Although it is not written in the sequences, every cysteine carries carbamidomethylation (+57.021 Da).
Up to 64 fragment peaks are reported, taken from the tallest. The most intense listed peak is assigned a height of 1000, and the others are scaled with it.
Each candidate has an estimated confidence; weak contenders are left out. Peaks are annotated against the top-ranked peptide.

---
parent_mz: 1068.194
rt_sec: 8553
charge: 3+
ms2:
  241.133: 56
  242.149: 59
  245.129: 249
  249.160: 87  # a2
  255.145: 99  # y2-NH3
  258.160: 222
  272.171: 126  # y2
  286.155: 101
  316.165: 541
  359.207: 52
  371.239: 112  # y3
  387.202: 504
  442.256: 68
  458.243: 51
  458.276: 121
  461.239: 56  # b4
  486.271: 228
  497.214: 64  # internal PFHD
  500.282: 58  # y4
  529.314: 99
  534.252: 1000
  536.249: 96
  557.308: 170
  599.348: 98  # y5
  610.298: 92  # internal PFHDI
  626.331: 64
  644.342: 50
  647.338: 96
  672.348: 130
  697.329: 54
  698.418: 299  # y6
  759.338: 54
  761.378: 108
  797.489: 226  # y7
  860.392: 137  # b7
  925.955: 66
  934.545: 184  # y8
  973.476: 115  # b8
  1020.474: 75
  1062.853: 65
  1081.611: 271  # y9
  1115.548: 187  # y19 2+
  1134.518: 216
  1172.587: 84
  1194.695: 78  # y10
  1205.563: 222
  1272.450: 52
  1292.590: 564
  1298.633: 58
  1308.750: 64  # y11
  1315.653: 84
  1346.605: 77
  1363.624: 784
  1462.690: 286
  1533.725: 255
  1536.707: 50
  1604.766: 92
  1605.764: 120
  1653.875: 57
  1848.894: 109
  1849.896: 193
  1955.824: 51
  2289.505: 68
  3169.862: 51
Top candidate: YISPFHDIPMYADESQNIFHVVVEVPR 99%
Modified residues: none; Chemical formula: C148H216N36O42S; Explained intensity: 23%; Bonds covered: 13 of 26; From protein: inorganic diphosphatase (PPA1, A0A671XX14); Precursor neutral mass: 3201.560 Da; Order taken from the database: Y1-P4, F5-D7, P9-Q16, P26-R27
Looks chimeric with: WVPFAAVASANCVNIPMMR, 2+, precursor 1067.52. Ions: 286.155: b2, 534.252: y4, 647.338: y5, 672.348: b6, 761.378: y6, 1020.474: y8, 1134.518: y9, 1205.563: y10, 1292.590: y11, 1363.624: y12, 1462.690: y13, 1533.725: y14, 1604.766: y15, 1848.894: y17

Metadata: Organism(s): Sparus aurata. Sample conditions: material: liver; trial: net handling; time: 45 days. Protein cleavage by trypsin. Instrument used: Q Exactive.